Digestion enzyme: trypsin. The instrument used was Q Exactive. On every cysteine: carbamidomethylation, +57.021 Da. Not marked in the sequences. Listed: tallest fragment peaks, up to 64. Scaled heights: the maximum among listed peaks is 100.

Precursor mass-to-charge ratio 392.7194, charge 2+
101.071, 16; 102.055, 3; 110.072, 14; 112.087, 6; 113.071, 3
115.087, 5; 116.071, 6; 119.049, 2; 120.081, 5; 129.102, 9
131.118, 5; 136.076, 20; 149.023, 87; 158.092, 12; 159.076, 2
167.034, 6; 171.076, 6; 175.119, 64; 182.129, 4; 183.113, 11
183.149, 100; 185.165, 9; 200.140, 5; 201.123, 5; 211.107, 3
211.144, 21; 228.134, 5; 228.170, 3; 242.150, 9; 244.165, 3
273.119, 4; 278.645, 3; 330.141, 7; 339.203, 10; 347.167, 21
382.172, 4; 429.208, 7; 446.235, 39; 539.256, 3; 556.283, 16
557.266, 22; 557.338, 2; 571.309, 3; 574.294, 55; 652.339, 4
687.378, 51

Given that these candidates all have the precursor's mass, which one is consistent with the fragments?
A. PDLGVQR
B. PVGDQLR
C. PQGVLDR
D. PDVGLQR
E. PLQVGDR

E: PLQVGDR.

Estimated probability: 99%
Fragment matches: 183.15 -> a_2, 175.12 -> y_1, 574.29 -> y_5, 687.38 -> y_6, 446.24 -> y_4, 557.27 -> y_5-NH3, 347.17 -> y_3, 211.14 -> b_2, 556.28 -> y_5-H2O, 101.07 -> imm Q, 158.09 -> y_1-NH3, 339.20 -> b_3, 242.15 -> internal LQ, 330.14 -> y_3-NH3, 429.21 -> y_4-NH3, 112.09 -> imm R-NH3, 200.14 -> internal QV-CO, 228.13 -> internal QV, 273.12 -> y_2-NH3, 278.65 -> y_5-H2O^2+